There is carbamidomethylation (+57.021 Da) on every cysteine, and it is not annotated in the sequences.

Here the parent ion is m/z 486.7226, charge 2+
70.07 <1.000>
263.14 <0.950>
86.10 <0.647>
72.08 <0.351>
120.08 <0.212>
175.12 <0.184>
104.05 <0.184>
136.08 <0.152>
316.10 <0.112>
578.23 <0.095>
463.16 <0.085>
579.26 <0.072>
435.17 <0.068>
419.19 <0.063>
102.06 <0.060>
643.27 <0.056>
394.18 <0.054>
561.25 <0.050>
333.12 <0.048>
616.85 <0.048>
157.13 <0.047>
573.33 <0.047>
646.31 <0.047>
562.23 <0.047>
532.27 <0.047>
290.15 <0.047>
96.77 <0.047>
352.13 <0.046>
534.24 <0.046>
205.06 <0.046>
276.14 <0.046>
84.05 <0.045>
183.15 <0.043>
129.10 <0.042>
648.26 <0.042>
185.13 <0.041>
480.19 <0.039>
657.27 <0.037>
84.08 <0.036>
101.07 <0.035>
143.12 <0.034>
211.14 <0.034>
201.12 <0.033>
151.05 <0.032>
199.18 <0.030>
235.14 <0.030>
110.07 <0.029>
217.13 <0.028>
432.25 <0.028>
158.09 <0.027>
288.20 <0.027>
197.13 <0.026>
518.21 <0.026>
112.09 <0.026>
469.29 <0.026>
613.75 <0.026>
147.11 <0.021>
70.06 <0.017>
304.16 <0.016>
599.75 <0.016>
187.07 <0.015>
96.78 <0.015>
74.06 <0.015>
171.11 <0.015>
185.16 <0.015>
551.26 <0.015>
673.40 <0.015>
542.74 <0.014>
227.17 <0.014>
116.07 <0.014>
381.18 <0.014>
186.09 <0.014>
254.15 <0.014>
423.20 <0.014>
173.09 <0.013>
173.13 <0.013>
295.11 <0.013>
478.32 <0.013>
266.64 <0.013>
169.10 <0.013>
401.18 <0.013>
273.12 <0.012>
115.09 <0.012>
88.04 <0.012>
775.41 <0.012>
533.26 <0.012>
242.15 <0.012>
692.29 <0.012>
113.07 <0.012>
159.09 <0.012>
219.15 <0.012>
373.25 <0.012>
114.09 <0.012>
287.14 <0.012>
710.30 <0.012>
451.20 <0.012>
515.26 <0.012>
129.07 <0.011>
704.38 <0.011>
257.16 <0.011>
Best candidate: QGM(ox)FVMPF
ID confidence: 0.95
Alternatives: none found
PTMs: oxidation on M3
Calculated mass: 971.4245 Da
Explained intensity: 55%
Bonds covered: 5 of 7
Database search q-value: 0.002
Precursor neutral mass: 971.431 Da
Fragment assignments: 70.07 [imm. P]; 72.08 [imm. V]; 84.05 [imm. Q-NH3]; 101.07 [a1]; 104.05 [imm. M]; 120.08 [imm. F]; 158.09 [a2]; 186.09 [b2]; 205.06 [internal GM(ox)]; 263.14 [y2]; 295.11 [internal M(ox)F]; 316.10 [b3-NH3]; 333.12 [b3]; 352.13 [internal GM(ox)F]; 394.18 [y3]; 451.20 [internal GM(ox)FV]; 463.16 [b4-NH3]; 480.19 [b4]; 515.26 [b5-CH4SO]; 551.26 [a5]; 561.25 [b5-H2O]; 562.23 [b5-NH3]; 579.26 [b5]; 646.31 [b6-CH4SO]; 692.29 [b6-H2O]; 710.30 [b6]

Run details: The sample: organism: Synechococcus; treatment: cyanophage infection. The digest was prepared with trypsin. Data were collected with HCD fragmentation on Q Exactive.